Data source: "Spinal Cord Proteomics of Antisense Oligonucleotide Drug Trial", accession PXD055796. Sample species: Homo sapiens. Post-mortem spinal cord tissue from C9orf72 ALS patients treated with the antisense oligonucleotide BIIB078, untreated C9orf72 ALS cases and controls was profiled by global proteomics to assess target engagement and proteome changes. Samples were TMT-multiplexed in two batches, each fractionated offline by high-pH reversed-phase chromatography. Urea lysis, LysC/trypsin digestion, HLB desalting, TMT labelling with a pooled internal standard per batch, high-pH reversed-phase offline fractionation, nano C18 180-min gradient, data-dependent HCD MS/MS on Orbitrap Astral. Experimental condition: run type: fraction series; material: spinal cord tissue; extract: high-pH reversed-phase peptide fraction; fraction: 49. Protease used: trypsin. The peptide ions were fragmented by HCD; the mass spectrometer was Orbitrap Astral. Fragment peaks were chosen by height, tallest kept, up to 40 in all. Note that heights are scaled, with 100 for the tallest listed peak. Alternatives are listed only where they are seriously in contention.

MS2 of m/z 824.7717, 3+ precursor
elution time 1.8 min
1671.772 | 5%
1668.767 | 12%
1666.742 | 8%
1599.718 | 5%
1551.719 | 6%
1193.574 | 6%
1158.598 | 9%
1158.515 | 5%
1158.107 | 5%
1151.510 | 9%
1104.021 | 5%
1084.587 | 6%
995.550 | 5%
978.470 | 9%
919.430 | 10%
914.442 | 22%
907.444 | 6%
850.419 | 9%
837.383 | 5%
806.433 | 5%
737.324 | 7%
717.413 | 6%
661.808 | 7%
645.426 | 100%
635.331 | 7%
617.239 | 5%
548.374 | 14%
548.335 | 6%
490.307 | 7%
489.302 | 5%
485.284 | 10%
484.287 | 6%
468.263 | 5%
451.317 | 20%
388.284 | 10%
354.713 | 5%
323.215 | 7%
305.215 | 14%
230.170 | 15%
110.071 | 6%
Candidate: (tmtpro)-DQSSQGDEEK(tmtpro)DPPK(tmtpro) - firm
Calculated mass: 2471.2961 Da
Error: -1.2 ppm
Bond coverage: 7 of 13
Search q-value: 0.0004
Order not shown by the fragments: D1-S3, S4-Q5, D7-E8, E9-D11
Peak labels: 305.215 tag ion | 323.215 y3^2 | 451.317 y1 | 548.335 int. K(tmtpro)D | 548.374 y2 | 635.331 b3 | 645.426 y3 | 717.413 y7-NH3^2 | 850.419 b5 | 907.444 b6 | 914.442 b11^2 | 1151.510 b8